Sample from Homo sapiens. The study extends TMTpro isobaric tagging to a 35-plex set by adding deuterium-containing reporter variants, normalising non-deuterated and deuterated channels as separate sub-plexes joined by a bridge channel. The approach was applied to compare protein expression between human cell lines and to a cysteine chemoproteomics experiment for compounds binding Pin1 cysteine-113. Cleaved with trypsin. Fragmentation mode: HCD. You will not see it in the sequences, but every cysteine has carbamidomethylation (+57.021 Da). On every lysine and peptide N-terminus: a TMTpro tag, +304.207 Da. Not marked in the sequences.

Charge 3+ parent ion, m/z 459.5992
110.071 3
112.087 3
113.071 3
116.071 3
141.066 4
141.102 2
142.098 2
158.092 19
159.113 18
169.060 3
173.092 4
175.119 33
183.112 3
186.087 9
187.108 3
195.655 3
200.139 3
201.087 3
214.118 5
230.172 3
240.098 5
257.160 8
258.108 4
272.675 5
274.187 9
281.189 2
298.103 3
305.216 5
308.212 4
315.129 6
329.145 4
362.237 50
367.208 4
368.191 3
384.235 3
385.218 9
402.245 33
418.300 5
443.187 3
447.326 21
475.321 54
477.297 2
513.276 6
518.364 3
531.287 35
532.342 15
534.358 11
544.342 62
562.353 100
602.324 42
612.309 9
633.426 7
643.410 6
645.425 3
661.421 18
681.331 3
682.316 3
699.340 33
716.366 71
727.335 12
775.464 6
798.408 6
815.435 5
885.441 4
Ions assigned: 112.087: imm. R-NH3, 158.092: y1-NH3, 159.113: internal SV-CO, 173.092: internal AE-CO, 175.119: y1, 186.087: internal NA, 187.108: internal SV, 201.087: internal AE, 214.118: internal VN, 240.098: internal EQ-H2O, 257.160: y2-NH3, 258.108: internal EQ, 274.187: y2, 305.216: cleaved tag, 315.129: internal NAE, 329.145: internal AEQ, 362.237: b1, 384.235: y3-H2O, 385.218: y3-NH3, 402.245: y3, 443.187: internal NAEQ, 447.326: a2, 475.321: b2, 513.276: y4-H2O, 531.287: y4, 534.358: a3, 544.342: b3-H2O, 562.353: b3, 602.324: y5, 633.426: a4, 643.410: b4-H2O, 661.421: b4, 699.340: y6-NH3, 716.366: y6, 775.464: b5, 798.408: y7-NH3, 815.435: y7, 885.441: y8-NH3
Sequences that fit:
  GISVNAEQVR 0.99
Elemental formula: C52[13C]7H102N16[15N]2O19; Calculated mass: 1375.7744 Da; Cleavages seen: 9 of 9; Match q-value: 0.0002; Source protein: HEAT repeat-containing protein 1 (HEATR1, Q9H583); Protein positions: 1153-1162; Taxon: Homo sapiens